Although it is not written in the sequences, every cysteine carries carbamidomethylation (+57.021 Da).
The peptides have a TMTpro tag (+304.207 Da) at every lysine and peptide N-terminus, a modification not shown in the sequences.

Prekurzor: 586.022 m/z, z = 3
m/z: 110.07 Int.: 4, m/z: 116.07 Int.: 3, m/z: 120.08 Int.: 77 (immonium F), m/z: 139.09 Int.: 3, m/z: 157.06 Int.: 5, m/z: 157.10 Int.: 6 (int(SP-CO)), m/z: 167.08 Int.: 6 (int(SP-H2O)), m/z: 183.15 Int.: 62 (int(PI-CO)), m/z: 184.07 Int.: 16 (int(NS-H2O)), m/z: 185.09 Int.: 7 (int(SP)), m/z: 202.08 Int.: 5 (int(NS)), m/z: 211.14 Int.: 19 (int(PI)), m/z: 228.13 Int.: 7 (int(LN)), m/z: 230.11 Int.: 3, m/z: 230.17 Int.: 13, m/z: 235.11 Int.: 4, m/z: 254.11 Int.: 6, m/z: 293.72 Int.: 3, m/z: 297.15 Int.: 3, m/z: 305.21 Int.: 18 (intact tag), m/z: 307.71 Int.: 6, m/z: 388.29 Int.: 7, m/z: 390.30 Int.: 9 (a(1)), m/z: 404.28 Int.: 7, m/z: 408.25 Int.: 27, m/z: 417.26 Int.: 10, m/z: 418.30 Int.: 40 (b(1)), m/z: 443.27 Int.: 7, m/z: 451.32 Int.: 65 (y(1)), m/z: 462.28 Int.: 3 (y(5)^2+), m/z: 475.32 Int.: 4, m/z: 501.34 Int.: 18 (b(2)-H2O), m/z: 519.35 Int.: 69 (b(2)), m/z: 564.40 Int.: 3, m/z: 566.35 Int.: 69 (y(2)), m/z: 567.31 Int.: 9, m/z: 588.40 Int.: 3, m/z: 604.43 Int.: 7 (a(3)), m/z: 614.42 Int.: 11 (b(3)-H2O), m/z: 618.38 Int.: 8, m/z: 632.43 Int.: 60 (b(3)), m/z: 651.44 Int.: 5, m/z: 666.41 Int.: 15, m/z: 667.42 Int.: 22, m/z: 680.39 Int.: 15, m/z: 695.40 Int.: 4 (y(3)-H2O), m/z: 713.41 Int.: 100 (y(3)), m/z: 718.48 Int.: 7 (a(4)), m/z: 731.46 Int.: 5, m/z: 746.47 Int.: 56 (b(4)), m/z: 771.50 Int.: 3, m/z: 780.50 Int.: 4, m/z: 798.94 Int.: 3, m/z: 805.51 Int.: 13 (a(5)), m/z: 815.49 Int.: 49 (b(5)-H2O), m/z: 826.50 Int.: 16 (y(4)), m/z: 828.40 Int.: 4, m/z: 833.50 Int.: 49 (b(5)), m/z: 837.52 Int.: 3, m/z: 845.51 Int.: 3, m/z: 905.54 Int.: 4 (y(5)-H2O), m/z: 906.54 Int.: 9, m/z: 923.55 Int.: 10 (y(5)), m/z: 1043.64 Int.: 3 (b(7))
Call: LTLNSPIFDK
Posterior probability: 99%
Molecular formula: C69[13C]14H136N14[15N]4O22
Intensity explained: 79%
Neutral mass: 1755.044 Da

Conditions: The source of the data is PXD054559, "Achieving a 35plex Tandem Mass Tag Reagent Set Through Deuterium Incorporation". organism=Homo sapiens. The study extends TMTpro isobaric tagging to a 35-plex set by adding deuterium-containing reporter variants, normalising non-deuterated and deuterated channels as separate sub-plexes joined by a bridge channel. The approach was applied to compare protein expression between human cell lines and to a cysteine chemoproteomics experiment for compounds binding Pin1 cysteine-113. Sample details: material: cells. Proteins were proteolysed with trypsin. Fragmentation | HCD.